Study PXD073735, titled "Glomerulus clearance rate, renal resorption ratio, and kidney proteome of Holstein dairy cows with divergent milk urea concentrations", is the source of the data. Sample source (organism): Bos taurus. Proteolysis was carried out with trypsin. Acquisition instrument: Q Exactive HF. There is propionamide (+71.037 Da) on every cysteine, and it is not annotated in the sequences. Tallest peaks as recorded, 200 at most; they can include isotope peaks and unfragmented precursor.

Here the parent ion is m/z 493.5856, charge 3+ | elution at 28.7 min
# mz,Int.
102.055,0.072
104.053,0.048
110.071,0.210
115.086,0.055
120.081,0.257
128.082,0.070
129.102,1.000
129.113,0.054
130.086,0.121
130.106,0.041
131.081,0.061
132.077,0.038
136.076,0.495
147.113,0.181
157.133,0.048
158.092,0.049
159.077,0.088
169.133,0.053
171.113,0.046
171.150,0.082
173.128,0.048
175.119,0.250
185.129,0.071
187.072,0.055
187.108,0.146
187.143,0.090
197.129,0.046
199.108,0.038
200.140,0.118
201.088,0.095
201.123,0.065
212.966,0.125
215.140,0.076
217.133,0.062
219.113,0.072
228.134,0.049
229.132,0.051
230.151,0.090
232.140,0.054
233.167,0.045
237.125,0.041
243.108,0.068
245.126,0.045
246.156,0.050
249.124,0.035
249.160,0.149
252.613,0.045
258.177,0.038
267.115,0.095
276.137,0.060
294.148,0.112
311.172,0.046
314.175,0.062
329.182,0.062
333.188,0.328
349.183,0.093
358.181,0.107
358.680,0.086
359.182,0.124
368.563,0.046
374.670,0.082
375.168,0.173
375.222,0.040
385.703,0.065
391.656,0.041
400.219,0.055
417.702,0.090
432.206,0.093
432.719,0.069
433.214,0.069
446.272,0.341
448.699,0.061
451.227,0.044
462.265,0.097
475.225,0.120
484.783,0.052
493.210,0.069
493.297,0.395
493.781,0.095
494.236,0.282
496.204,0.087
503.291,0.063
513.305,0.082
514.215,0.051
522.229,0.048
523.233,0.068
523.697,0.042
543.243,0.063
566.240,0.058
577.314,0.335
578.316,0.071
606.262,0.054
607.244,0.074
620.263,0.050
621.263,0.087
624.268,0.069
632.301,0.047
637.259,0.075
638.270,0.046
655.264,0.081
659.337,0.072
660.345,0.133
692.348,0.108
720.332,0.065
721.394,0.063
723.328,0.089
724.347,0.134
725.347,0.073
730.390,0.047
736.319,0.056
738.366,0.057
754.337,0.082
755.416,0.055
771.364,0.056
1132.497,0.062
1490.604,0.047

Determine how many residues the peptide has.
13 residues.

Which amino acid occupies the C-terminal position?
That is arginine (R).

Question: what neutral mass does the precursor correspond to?
With 1.00728 as the proton mass, (m/z − 1.00728) × 3 = 1477.735 Da.

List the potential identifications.
AKEAINQM(+15.99)MLSAR [98%]

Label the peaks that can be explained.
E immonium (102.055) | M immonium (104.053) | R immonium (129.113) | y1-NH3 (158.092) | y1 (175.119) | b2 (200.140) | y2-NH3 (229.132) | y2 (246.156) | b3-H2O (311.172) | b6²⁺ (314.175) | b3 (329.182) | y3 (333.188) | b4 (400.219) | y7-H2O²⁺ (417.702) | y4 (446.272) | b5 (513.305) | y5 (577.314) | y5 M+1 (578.316) | y6 (724.347) | y6 M+1 (725.347)

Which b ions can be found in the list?
b2, b3, b4, b5 and b6.

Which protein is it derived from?
Plasmalemma vesicle associated protein (PLVAP, Q3ZC85), residues 94 to 106.

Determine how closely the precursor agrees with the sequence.
m/z (calc) = 493.5866; error = -2.1 ppm.